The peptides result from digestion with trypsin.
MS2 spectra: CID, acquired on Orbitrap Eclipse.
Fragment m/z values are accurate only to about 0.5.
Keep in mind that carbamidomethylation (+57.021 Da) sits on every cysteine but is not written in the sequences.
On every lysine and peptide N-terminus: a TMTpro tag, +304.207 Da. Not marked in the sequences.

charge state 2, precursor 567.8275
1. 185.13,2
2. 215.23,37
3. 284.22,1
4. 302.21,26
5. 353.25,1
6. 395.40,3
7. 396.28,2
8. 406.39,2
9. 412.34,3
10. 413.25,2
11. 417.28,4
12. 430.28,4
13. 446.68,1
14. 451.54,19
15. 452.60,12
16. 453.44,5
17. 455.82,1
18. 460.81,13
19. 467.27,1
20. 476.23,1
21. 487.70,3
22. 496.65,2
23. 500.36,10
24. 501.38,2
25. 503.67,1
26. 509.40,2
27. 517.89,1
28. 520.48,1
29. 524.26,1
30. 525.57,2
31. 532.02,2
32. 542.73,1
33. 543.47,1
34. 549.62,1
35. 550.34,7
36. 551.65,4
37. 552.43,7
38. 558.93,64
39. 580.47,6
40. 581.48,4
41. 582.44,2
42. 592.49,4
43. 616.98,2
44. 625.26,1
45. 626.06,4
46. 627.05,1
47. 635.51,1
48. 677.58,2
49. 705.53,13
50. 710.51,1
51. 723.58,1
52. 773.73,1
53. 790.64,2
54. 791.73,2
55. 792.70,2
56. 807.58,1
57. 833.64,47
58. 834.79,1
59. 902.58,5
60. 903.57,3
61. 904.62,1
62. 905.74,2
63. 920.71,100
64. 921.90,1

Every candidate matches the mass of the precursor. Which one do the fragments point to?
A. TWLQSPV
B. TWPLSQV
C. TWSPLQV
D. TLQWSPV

The answer is A, TWLQSPV. Matched b and y fragment ions: 9 for A, 4 for B, 4 for C and 5 for D.

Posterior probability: 0.98
Peaks accounted for: 215.23 is y2, 302.21 is y3, 406.39 is b1, 412.34 is y4-H2O, 430.28 is y4, 558.93 is parent-H2O^2, 592.49 is b2, 705.53 is b3, 833.64 is b4, 834.79 is b4 iso1, 902.58 is b5-H2O, 920.71 is b5, 921.90 is b5 iso1